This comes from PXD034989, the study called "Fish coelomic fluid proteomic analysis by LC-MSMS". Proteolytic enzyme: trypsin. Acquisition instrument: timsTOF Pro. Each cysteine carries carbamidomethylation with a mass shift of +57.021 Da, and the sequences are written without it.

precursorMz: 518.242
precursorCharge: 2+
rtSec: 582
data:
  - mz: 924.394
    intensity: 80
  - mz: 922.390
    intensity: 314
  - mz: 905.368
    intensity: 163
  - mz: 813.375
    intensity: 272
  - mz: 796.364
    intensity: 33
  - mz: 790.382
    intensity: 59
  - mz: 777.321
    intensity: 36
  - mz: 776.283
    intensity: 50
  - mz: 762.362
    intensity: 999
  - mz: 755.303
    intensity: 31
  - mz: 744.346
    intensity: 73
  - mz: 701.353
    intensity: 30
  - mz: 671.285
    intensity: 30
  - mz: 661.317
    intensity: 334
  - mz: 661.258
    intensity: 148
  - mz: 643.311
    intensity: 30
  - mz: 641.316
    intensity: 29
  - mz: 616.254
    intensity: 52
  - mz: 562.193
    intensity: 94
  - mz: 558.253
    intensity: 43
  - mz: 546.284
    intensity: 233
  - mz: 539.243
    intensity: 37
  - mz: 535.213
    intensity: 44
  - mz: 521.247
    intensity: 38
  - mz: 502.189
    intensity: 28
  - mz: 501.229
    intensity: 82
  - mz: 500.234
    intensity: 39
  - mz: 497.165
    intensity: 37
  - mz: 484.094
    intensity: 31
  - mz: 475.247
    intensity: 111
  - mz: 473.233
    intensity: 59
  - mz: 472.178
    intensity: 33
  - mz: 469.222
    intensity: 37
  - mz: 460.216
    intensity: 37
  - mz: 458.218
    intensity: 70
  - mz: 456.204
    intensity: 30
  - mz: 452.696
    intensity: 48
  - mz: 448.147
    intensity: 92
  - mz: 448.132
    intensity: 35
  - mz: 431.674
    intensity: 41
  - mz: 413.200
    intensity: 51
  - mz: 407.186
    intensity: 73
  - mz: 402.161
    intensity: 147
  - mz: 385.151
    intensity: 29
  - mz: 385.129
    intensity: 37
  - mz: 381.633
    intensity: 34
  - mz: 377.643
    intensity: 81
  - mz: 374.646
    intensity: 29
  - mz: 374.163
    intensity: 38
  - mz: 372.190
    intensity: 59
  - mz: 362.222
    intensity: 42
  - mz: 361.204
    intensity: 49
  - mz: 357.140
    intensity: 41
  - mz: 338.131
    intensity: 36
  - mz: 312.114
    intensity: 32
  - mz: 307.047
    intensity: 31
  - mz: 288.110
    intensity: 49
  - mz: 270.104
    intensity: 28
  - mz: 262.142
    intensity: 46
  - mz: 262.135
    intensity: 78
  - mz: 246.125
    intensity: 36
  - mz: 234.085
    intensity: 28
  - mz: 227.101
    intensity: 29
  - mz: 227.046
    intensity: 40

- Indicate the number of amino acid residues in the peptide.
  9 residues long.

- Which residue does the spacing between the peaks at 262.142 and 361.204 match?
  A residue mass of 99.068, that of valine (V), matches the observed gap of 99.062.

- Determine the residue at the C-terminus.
  Lysine (K).

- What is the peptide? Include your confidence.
  LCTDANVDK
Confidence: almost certain

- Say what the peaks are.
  {"a2": 246.13, "y2": 262.14, "y3": 361.20, "internal TDAN": 402.16, "internal CTDA": 448.15, "y8-H2O++": 452.70, "y4-NH3": 458.22, "b4-H2O": 472.18, "y4": 475.25, "y5": 546.28, "y6-H2O": 643.31, "y6": 661.32, "y7-H2O": 744.35, "y7": 762.36, "y8-NH3": 905.37, "y8": 922.39}

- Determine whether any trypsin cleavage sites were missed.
  The peptide contains none.